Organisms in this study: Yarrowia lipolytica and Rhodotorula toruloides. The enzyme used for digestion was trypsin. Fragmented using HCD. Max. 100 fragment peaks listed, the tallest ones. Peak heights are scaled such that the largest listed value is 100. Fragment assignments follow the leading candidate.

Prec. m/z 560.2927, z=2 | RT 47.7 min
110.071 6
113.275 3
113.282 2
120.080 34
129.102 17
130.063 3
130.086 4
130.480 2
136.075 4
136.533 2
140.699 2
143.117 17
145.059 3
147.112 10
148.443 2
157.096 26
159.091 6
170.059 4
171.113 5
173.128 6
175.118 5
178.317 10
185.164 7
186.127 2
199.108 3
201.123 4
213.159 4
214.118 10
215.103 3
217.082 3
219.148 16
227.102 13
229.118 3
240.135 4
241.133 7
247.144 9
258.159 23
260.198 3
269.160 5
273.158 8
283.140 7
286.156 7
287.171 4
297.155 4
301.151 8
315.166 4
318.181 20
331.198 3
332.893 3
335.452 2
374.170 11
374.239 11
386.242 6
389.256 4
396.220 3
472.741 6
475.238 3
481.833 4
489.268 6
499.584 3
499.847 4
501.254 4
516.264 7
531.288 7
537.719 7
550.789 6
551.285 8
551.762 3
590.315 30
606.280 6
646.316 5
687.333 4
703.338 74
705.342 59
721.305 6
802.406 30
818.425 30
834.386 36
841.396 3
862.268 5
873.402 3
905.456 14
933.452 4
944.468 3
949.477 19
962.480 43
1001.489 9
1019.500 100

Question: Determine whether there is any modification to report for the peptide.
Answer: No, none to report.

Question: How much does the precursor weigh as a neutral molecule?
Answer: In daltons, 1118.571, from (m/z − 1.00728) × 2.

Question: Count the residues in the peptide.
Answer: Number of residues: 10.

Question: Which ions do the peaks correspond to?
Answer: y1 +R 175.118 | y4 +EQV 531.288 | y5 +D 646.316 | y6 +G 703.338 | y7 +V 802.406 | y8 +F 949.477 | y8 2+ 475.238 | b2 +GI 171.113 | b3 +F 318.181 | a2 143.117 | precursor-H2O 2+ 551.285 | imm(F) 120.080

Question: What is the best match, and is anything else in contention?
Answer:
- GIFVGDEQVR [0.99]

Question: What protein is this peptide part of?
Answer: Putative ribosomal protein L6 (FGENESH: predicted gene_13.170, A0A0K3CLE7, Rhodotorula toruloides), residues 232 to 241; number of other genes with the same peptide: 2.

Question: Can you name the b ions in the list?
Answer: b2 and b3.

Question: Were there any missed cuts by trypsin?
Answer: The peptide contains none.